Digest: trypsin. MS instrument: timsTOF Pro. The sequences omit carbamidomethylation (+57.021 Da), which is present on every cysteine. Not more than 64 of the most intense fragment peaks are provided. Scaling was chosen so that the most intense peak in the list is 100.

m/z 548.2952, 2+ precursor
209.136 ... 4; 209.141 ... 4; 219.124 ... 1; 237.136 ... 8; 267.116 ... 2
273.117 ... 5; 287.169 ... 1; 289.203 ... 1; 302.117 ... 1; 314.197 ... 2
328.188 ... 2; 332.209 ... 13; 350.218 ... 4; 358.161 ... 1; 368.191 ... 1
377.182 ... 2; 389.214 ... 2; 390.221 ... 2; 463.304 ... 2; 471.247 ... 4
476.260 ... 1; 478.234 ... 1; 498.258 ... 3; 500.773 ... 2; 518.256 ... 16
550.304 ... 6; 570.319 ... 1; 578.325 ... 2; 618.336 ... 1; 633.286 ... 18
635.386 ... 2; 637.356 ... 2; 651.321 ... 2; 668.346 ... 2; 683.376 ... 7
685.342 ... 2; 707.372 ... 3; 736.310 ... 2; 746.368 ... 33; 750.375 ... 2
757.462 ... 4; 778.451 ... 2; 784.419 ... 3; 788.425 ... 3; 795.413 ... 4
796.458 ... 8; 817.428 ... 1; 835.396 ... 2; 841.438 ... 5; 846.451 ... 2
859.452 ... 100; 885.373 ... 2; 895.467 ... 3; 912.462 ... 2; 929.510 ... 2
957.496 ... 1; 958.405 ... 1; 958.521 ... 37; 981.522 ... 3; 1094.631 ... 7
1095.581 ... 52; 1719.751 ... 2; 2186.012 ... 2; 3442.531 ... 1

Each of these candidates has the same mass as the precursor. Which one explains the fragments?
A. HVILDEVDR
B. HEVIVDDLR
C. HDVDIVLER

Answer: A

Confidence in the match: confident, 99%
Peak labels:
209.141	a2
219.124	b2-18
237.136	b2
273.117	y2-17
332.209	b3-18
350.218	b3
358.161	int. LDE
389.214	y3
463.304	b4
471.247	y8-17^2+
518.256	y4
578.325	b5
633.286	y5
707.372	b6
746.368	y6
788.425	b7-18
841.438	y7-18
859.452	y7
958.521	y8
1095.581	parent